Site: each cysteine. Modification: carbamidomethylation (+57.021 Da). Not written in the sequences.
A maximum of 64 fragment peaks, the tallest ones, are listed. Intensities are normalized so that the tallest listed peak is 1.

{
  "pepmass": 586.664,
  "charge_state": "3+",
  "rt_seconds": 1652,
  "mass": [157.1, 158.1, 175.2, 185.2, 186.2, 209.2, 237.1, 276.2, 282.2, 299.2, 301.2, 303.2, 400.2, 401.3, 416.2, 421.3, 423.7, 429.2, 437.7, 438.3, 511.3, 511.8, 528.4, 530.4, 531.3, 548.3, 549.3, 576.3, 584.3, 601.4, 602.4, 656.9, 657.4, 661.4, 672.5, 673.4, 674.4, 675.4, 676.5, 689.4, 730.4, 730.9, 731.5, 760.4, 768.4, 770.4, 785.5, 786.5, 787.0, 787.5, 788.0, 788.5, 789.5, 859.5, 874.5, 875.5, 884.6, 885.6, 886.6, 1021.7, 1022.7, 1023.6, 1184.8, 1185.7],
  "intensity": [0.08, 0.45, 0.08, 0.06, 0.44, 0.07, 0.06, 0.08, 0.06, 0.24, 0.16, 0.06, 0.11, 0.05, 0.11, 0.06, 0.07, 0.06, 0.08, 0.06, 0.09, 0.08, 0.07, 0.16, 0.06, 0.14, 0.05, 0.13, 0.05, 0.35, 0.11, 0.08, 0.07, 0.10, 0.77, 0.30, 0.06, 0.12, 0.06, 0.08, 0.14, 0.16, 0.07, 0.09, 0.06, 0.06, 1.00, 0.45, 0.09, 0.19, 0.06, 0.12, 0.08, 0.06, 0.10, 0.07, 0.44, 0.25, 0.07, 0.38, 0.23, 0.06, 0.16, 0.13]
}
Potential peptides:
  NAIFKYHVLAANLGAR (very strong)
Modifications: none
Formula: C81H128N24O20
Calculated monoisotopic mass: 1756.9737 Da
Share of listed intensity explained: 72%
Cleavages seen: 13 of 15
Observed mass: 1756.970 Da
Explained peaks:
175.2	y1
303.2	y3
416.2	y4
530.4	y5
601.4	y6
301.2	y6^2
672.5	y7
785.5	y8
884.6	y9
1021.7	y10
511.3	y10^2
1184.8	y11
656.9	y12^2
730.4	y13^2
787.0	y14^2
186.2	b2
299.2	b3
874.5	b7
437.7	b7^2
157.1	y1-18
282.2	b3-17
158.1	a2
531.3	y5 13C
602.4	y6 13C
673.4	y7 13C
786.5	y8 13C
875.5	b7 13C
885.6	y9 13C
1022.7	y10 13C
1185.7	y11 13C

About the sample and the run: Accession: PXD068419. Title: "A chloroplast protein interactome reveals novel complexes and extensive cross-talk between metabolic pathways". The sample under study is from Chlamydomonas reinhardtii. Sample conditions: material: cells; genotype: expressing Venus-3xFLAG-tagged chloroplast protein; treatment: anti-FLAG affinity purification; medium: TP medium, air bubbling, 150 umol photons m-2 s-1 light; extract: FLAG pull-down eluate, in-gel tryptic digest. Protease for the digest: trypsin. Instrument | Orbitrap Fusion Lumos. Low-resolution MS/MS; allow 0.5 m/z on fragment masses.